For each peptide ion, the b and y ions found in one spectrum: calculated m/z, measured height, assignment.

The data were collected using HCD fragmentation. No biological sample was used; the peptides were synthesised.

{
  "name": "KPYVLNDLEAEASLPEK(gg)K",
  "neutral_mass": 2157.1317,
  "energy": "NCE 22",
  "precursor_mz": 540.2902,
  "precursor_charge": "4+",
  "peak_mz": [147.113, 226.155, 301.189, 308.177, 358.211, 362.865, 364.719, 389.251, 405.879, 408.235, 415.724, 443.573, 443.753, 472.266, 481.916, 488.287, 508.275, 518.293, 536.787, 543.793, 557.625, 572.306, 601.371, 608.314, 615.346, 636.827, 664.856, 672.346, 715.414, 715.862, 722.370, 728.430, 779.391, 815.462, 830.441, 886.499, 943.525, 1015.542, 1072.567],
  "ab": [4, 3, 1, 41, 3, 4, 4, 4, 2, 2, 26, 2, 8, 9, 1, 22, 8, 4, 11, 40, 3, 4, 15, 62, 100, 8, 11, 6, 7, 10, 13, 8, 10, 16, 63, 10, 12, 3, 4],
  "assignment": ["y1", "b2", "b5^2", "y4^2", "b6^2", "y9^3", "y5^2", "y2", "y10^3", "y6^2", "b7^2", "y11^3", "y7^2", "b8^2", "y12^3", "b4", "y8^2", "y3", "b9^2", "y9^2", "y14^3", "b10^2", "b5", "y10^2", "y4", "b11^2", "y11^2", "b12^2", "b6", "b13^2", "y12^2", "y5", "y13^2", "y6", "b7", "y7", "b8", "y8", "b9"]
}

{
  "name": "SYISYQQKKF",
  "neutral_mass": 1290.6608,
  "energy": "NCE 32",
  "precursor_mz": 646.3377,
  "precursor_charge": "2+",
  "peak_mz": [166.086, 251.103, 294.181, 364.187, 421.232, 422.276, 451.219, 464.748, 521.290, 550.335, 602.822, 678.393, 841.457, 928.489, 1041.573],
  "ab": [3, 100, 19, 14, 7, 17, 7, 15, 29, 10, 8, 10, 22, 86, 42],
  "assignment": ["y1", "b2", "y2", "b3", "y6^2", "y3", "b4", "y7^2", "y8^2", "y4", "y9^2", "y5", "y6", "y7", "y8"]
}

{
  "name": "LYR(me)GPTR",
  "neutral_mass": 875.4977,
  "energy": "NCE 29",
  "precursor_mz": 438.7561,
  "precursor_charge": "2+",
  "peak_mz": [175.119, 277.155, 300.682, 373.219, 382.214, 430.241, 447.271, 504.293, 702.393],
  "ab": [27, 6, 2, 4, 4, 100, 5, 3, 14],
  "assignment": ["y1", "b2", "y5^2", "y3", "y6^2", "y4", "b3", "b4", "b6"]
}

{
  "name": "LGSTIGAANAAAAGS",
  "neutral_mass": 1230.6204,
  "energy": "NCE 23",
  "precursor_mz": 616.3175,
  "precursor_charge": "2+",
  "peak_mz": [106.050, 163.071, 171.113, 234.108, 258.145, 305.146, 359.193, 376.183, 447.220, 472.277, 529.298, 561.263, 600.335, 632.300, 671.372, 703.337, 760.358, 785.415, 856.452, 873.442, 927.489, 998.527, 1069.564, 1126.585],
  "ab": [33, 100, 7, 64, 10, 43, 29, 24, 17, 55, 7, 24, 29, 38, 19, 7, 40, 10, 33, 7, 62, 90, 31, 5],
  "assignment": ["y1", "y2", "b2", "y3", "b3", "y4", "b4", "y5", "y6", "b5", "b6", "y7", "b7", "y8", "b8", "y9", "y10", "b9", "b10", "y11", "b11", "b12", "b13", "b14"]
}

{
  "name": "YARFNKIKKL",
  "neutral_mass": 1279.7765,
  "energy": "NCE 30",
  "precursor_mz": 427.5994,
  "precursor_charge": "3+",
  "peak_mz": [132.102, 251.192, 260.197, 388.292, 391.209, 447.253, 501.376, 511.301, 523.845, 559.364, 575.348, 652.320, 780.415, 893.499],
  "ab": [33, 19, 59, 46, 15, 22, 21, 34, 18, 100, 51, 35, 38, 29],
  "assignment": ["y1", "y4^2", "y2", "y3", "b3", "b7^2", "y4", "b8^2", "y8^2", "y9^2", "b9^2", "b5", "b6", "b7"]
}

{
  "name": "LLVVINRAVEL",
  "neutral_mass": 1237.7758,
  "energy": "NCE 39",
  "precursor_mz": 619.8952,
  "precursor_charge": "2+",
  "peak_mz": [132.102, 227.175, 261.145, 326.244, 425.312, 554.348, 587.351, 701.394, 808.540, 814.478, 879.577, 913.547, 978.646, 1012.615, 1107.688, 1125.699],
  "ab": [9, 100, 2, 23, 4, 6, 4, 29, 8, 56, 8, 68, 4, 64, 2, 7],
  "assignment": ["y1", "b2", "y2", "b3", "b4", "b10^2", "y5", "y6", "b7", "y7", "b8", "y8", "b9", "y9", "b10", "y10"]
}

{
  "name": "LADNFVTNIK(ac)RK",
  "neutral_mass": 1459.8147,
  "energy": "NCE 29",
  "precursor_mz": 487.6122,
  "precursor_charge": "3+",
  "peak_mz": [147.113, 185.128, 300.155, 303.214, 401.251, 450.785, 473.319, 524.319, 581.341, 586.404, 638.854, 674.373, 700.446, 801.494, 900.562, 1047.631],
  "ab": [12, 15, 2, 6, 7, 10, 6, 16, 29, 5, 86, 100, 11, 32, 15, 5],
  "assignment": ["y1", "b2", "b3", "y2", "y6^2", "y7^2", "y3", "y8^2", "y9^2", "y4", "y10^2", "y11^2", "y5", "y6", "y7", "y8"]
}

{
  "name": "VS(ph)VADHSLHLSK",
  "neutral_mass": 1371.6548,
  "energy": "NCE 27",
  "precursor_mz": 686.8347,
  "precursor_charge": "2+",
  "peak_mz": [147.113, 234.145, 347.229, 411.235, 468.749, 484.288, 504.267, 553.801, 597.372, 684.404, 821.463, 936.490, 1007.527],
  "ab": [24, 100, 56, 31, 16, 36, 37, 41, 17, 56, 72, 44, 50],
  "assignment": ["y1", "y2", "y3", "y7^2", "y8^2", "y4", "y9^2", "y10^2", "y5", "y6", "y7", "y8", "y9"]
}

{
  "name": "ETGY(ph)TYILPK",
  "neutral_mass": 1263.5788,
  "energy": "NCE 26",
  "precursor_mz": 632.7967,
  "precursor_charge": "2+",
  "peak_mz": [147.113, 231.098, 244.166, 357.250, 470.334, 517.752, 531.149, 568.275, 633.397, 734.445, 795.260, 908.344, 977.474, 1021.428, 1034.496, 1135.543],
  "ab": [9, 9, 100, 62, 10, 38, 2, 14, 12, 31, 1, 4, 10, 4, 33, 1],
  "assignment": ["y1", "b2", "y2", "y3", "y4", "y8^2", "b4", "y9^2", "y5", "y6", "b6", "b7", "y7", "b8", "y8", "y9"]
}

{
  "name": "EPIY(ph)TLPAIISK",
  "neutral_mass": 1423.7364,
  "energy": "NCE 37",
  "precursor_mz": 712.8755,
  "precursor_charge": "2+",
  "peak_mz": [147.113, 227.103, 234.145, 340.187, 347.229, 460.313, 531.350, 583.216, 599.828, 628.403, 648.354, 684.264, 741.487, 797.348, 842.535, 965.438, 1078.522, 1085.564, 1198.648],
  "ab": [15, 4, 56, 1, 43, 18, 7, 2, 3, 100, 8, 3, 18, 8, 24, 6, 1, 20, 4],
  "assignment": ["y1", "b2", "y2", "b3", "y3", "y4", "y5", "b4", "y10^2", "y6", "y11^2", "b5", "y7", "b6", "y8", "b8", "b9", "y9", "y10"]
}

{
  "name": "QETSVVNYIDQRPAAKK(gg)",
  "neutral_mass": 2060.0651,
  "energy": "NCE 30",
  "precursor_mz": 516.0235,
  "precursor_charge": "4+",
  "peak_mz": [258.108, 261.156, 359.156, 389.251, 392.743, 435.242, 446.188, 456.772, 460.288, 514.286, 545.257, 570.828, 628.378, 644.325, 652.359, 709.381, 717.355, 758.368, 758.915, 765.881, 912.537, 921.431, 1027.564, 1140.648],
  "ab": [8, 21, 5, 7, 2, 2, 8, 60, 3, 100, 24, 71, 9, 11, 54, 56, 2, 9, 4, 3, 5, 2, 7, 4],
  "assignment": ["b2", "y1", "b3", "y2", "y6^2", "y10^3", "b4", "y7^2", "y3", "y8^2", "b5", "y9^2", "y5", "b6", "y10^2", "y11^2", "b12^2", "b7", "y12^2", "b13^2", "y7", "b8", "y8", "y9"]
}

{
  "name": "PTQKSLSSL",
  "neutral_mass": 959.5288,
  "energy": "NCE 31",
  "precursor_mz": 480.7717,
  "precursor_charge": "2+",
  "peak_mz": [132.102, 199.108, 219.134, 306.166, 327.166, 371.708, 415.224, 455.261, 506.282, 542.293, 634.377, 655.377, 742.409, 762.436, 829.441, 863.483],
  "ab": [80, 46, 100, 24, 40, 10, 11, 17, 13, 20, 50, 16, 33, 41, 19, 86],
  "assignment": ["y1", "b2", "y2", "y3", "b3", "b7^2", "b8^2", "b4", "y5", "b5", "y6", "b6", "b7", "y7", "b8", "y8"]
}

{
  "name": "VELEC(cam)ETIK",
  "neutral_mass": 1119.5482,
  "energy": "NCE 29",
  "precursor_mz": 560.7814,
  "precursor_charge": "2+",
  "peak_mz": [147.113, 229.118, 260.197, 342.202, 361.245, 390.184, 446.726, 471.245, 490.287, 650.318, 779.360, 892.444, 1021.487],
  "ab": [10, 67, 4, 5, 6, 1, 10, 1, 5, 32, 42, 100, 29],
  "assignment": ["y1", "b2", "y2", "b3", "y3", "y6^2", "y7^2", "b4", "y4", "y5", "y6", "y7", "y8"]
}